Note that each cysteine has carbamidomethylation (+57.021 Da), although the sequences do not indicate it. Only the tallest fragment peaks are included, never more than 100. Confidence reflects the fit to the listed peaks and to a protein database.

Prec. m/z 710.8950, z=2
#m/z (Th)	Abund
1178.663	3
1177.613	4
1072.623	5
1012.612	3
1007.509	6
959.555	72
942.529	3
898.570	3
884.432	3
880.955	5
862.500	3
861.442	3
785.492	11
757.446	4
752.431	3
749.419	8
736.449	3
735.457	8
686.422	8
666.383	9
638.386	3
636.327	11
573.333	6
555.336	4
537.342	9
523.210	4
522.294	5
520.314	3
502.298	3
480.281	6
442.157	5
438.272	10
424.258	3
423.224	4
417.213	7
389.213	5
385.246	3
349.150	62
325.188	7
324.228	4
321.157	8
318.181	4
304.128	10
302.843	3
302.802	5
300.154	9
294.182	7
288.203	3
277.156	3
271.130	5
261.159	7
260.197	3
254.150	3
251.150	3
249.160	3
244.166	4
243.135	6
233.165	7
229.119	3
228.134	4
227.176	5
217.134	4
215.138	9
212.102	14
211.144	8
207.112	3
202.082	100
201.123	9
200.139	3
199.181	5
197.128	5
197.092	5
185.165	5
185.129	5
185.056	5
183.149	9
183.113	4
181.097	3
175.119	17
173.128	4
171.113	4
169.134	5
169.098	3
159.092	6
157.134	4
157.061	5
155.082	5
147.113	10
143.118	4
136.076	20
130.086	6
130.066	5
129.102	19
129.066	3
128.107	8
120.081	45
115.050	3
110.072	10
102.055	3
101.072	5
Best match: SNFLPLLNVEFK
How sure: 0.99
Modifications: none | Precursor error: -0.5 ppm | Backbone bonds with an ion: 10 of 11 | Taxon: Mus musculus | Precursor neutral mass: 1419.775 Da | Order not shown by the fragments: S1-N2
Identified fragments: 102.055 [E immonium] | 120.081 [F immonium] | 129.102 [y1-H2O] | 130.086 [y1-NH3] | 147.113 [y1] | 183.149 [int. LP-CO] | 185.056 [b2-NH3] | 199.181 [int. LL-CO] | 200.139 [int. LN-CO] | 201.123 [int. VE-CO] | 202.082 [b2] | 211.144 [int. LP] | 227.176 [int. LL] | 228.134 [int. LN] | 229.119 [int. VE] | 233.165 [int. FL-CO] | 261.159 [int. FL] | 277.156 [y2-NH3] | 294.182 [y2] | 321.157 [a3] | 324.228 [int. LPL] | 349.150 [b3] | 423.224 [y3] | 438.272 [int. PLLN] | 480.281 [y8²⁺] | 522.294 [y4] | 537.342 [int. PLLNV] | 636.327 [y5] | 666.383 [int. PLLNVE] | 749.419 [y6] | 862.500 [y7] | 942.529 [y8-NH3] | 959.555 [y8]

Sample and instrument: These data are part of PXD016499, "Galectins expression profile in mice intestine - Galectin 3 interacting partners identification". Sample: Mus musculus. Proteins were digested with trypsin. The method of fragmentation was HCD.